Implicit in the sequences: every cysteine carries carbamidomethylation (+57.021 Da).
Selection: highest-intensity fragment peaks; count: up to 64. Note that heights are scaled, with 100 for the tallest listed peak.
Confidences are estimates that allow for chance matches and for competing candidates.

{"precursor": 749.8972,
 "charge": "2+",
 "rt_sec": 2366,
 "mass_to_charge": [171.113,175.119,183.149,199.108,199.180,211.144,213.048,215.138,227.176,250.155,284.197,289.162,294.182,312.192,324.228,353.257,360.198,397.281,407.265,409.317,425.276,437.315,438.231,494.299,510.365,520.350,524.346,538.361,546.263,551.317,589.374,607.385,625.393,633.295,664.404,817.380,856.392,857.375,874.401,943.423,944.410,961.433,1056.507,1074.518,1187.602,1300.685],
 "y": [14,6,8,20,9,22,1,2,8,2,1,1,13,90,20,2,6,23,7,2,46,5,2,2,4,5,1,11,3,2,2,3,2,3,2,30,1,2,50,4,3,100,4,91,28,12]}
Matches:
#1 TPLIISGPSSGEANR [0.99]
Mods: none; Calculated monoisotopic mass: 1497.7787 Da; Precursor mass error: +0.8 ppm; Bonds covered: 11 of 14; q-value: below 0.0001; From protein: Protein translocase subunit SecA (secA, A0AAJ5V9M0); Protein positions: 220-234; Neutral mass: 1497.780 Da
Peak assignments: a2 (171.113), y1 (175.119), int(PL-CO) (183.149), b2 (199.108), int(LI-CO) (199.180), int(PL) (211.144), int(LI) (227.176), a3 (284.197), y2 (289.162), b3-H2O (294.182), b3 (312.192), int(PLI) (324.228), y3 (360.198), a4 (397.281), b4-H2O (407.265), b4 (425.276), int(PLII) (437.315), a5 (510.365), b5-H2O (520.350), int(PLIIS) (524.346), b5 (538.361), y5 (546.263), b6-H2O (607.385), b6 (625.393), y6 (633.295), b7-H2O (664.404), y8 (817.380), y9-H2O (856.392), y9-NH3 (857.375), y9 (874.401), y10-H2O (943.423), y10-NH3 (944.410), y10 (961.433), y11-H2O (1056.507), y11 (1074.518), y12 (1187.602), y13 (1300.685)

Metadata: The sample under study is from Microbacterium sp. Conditions of this sample: strain: HG3. Digest: trypsin. The instrument used was Q Exactive HF.